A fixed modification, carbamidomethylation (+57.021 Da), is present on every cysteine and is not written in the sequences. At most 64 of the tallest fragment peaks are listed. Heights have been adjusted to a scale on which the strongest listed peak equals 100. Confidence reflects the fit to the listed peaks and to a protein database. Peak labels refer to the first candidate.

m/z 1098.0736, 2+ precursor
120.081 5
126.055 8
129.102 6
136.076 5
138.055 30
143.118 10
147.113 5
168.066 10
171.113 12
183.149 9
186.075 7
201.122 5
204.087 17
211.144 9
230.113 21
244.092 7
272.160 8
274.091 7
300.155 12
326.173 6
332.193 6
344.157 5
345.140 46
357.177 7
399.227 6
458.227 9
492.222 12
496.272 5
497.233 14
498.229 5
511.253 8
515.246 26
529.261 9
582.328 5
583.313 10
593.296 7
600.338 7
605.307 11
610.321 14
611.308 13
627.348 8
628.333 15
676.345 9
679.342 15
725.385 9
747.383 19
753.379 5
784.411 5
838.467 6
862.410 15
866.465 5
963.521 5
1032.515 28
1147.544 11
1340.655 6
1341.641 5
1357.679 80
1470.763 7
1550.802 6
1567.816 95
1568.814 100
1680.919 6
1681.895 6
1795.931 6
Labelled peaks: 147.113 y1+, 332.193 y3+, 492.222 y4+, 605.307 y5+, 676.345 y6+, 747.383 y7+, 862.410 y8+, 1032.515 y10+, 1147.544 y11+, 1357.679 y13+, 679.342 y13++, 1470.763 y14+, 1567.816 y15+, 784.411 y15++, 1795.931 y17+, 171.113 b2+, 272.160 b3+, 515.246 b5+, 628.333 b6+, 725.385 b7+, 838.467 b8+, 129.102 y1-H2O+, 201.122 y2-NH3+, 1340.655 y13-NH3+, 1550.802 y15-NH3+, 497.233 b5-H2O+, 610.321 b6-H2O+, 611.308 b6-NH3+, 143.118 a2+, 600.338 a6+, 183.149 internal LP-CO, 211.144 internal LP, 230.113 internal TQ, 244.092 internal QN(+0.98), 300.155 internal IDA, 326.173 internal N(+0.98)LP, 345.140 internal TQN(+0.98), 357.177 internal QN(+0.98)L, 399.227 internal LDGI, 458.227 internal TQN(+0.98)L, 1568.814 y15+ iso1
Best match: AVTQN(+0.98)LPLPLDGIDAALCNAK [0.85] or AVTQ(+0.98)NLPLPLDGIDAALCNAK [0.10]
Mods: deamidation on N5
Cleavages seen: 16 of 20
Precursor neutral mass: 2194.133 Da
Residues whose order the peaks leave open: A1-V2, P9-L10, G12-I13, N19-A20

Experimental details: Organism(s): Dicentrarchus labrax. Experimental condition: material: blood serum. Protease used: trypsin. Spectra were acquired on Orbitrap Exploris 480.